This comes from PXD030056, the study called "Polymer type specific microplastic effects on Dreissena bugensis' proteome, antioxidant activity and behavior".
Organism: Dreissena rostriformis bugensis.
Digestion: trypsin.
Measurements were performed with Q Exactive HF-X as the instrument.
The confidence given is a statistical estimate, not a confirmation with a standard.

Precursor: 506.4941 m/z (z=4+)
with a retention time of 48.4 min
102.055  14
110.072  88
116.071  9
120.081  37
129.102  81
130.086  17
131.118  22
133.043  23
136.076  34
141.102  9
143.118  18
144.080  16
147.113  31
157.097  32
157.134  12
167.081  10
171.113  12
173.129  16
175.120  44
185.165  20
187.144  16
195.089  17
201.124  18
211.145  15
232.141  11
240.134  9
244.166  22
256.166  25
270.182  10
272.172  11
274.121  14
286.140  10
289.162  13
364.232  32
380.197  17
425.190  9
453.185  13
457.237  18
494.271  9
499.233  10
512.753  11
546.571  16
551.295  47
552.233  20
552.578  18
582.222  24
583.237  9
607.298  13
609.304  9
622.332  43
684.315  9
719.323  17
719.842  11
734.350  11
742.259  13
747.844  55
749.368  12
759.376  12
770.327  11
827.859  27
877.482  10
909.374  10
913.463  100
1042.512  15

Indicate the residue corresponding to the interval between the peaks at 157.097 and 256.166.
A difference of 99.069 is observed; it matches valine (V), residue mass 99.068.

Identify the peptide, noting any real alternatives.
VGVLC[Carbamidomethyl]GGGSGHEPGHAGYVGR
How sure: 0.99

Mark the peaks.
175.120 = y1+ | 232.141 = y2+ | 494.271 = y4+ | 551.295 = y5+ | 622.332 = y6+ | 759.376 = y7+ | 380.197 = y7++ | 913.463 = y9+ | 457.237 = y9++ | 1042.512 = y10+ | 719.323 = y15++ | 747.844 = y16++ | 827.859 = y17++ | 552.233 = y17+++ | 157.097 = b2+ | 256.166 = b3+ | 512.753 = y10-H2O++ | 129.102 = a2+ | 195.089 = int. GH | 270.182 = int. GVL | 274.121 = int. LC[Carbamidomethyl] | 102.055 = imm(E) | 110.072 = imm(H) | 133.043 = imm(C(cam)) | 136.076 = imm(Y)

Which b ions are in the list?
b2 and b3.

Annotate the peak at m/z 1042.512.
m/z 1042.512, ion y10+, the last 10 residues (EPGHAGYVGR), charge 1+.

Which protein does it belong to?
Triokinase/FMN cyclase (DPMN_087495, A0A9D4QWY6, Dreissena polymorpha), residues 106 to 126.